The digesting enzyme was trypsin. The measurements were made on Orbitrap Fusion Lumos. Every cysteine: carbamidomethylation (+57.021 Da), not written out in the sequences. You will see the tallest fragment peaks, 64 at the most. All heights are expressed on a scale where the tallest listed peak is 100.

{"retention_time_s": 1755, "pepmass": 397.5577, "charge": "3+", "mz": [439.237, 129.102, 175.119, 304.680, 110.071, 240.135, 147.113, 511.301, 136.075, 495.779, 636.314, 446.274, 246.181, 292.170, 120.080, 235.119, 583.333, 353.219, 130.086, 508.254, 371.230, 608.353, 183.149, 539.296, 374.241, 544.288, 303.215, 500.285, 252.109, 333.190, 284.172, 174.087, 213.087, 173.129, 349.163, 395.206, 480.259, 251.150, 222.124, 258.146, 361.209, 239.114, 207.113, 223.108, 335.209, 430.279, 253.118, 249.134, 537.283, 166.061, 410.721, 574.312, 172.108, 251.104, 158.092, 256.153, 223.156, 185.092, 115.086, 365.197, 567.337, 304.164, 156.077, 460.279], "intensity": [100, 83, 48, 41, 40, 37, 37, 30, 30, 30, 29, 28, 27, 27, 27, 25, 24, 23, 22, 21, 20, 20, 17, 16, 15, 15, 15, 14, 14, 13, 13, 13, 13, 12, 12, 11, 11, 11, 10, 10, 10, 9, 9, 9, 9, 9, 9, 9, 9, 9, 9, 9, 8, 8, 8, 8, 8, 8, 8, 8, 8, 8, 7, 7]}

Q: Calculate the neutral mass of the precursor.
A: 1189.651 Da [(m/z − 1.00728) × 3].

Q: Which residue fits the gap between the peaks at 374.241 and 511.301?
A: A residue mass of 137.059, that of histidine (H), matches the observed gap of 137.060.

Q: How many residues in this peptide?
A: The peptide is 10 residues long.

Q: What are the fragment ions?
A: imm. H = 110.071 | y1-H2O = 129.102 | y1-NH3 = 130.086 | y1 = 147.113 | b2-H2O = 240.135 | y4++ = 256.153 | b2 = 258.146 | y5++ = 304.680 | int. PHN = 349.163 | b3-H2O = 353.219 | int. HNL = 365.197 | b3 = 371.230 | y3 = 374.241 | y7++ = 410.721 | y4 = 511.301 | y5 = 608.353

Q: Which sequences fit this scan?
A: EKIPDPHNLK (prob. 0.99)